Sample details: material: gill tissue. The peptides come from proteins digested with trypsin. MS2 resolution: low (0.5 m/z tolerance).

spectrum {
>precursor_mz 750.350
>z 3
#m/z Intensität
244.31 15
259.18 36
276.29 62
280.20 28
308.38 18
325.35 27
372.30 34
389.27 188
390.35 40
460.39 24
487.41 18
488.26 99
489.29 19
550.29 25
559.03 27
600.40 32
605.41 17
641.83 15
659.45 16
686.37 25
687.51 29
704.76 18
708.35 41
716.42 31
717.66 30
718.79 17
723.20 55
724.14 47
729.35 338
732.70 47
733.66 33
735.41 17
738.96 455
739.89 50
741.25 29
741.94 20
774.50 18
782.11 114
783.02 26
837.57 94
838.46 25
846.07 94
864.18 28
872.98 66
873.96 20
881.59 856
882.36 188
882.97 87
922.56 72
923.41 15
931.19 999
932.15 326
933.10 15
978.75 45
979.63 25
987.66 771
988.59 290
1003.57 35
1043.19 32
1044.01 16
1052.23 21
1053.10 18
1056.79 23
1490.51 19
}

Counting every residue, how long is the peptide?
20 residues.

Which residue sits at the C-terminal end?
K, lysine.

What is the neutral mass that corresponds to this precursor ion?
The value is 2248.028 Da, the product of (m/z − 1.00728) and 3.

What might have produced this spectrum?
M(+15.99)QLVAQSSEQQATDNDDKPK (99%)

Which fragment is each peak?
259.18	b2-NH3
276.29	b2
372.30	y3
389.27	b3
390.35	b3 13C
460.39	a4
488.26	b4
489.29	b4 13C
687.51	b6
716.42	y6
729.35	y13-H2O^2
782.11	y14^2
846.07	y15^2
881.59	y16^2
931.19	y17^2
987.66	y18^2

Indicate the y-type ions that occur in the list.
y3, y6, y14, y15, y16, y17 and y18.

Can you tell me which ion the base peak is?
mz=931.19; ion=y17^2; description=the last 17 residues (VAQSSEQQATDNDDKPK), charge 2+

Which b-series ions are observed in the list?
b2, b3, b4 and b6.

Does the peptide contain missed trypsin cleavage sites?
The peptide contains none.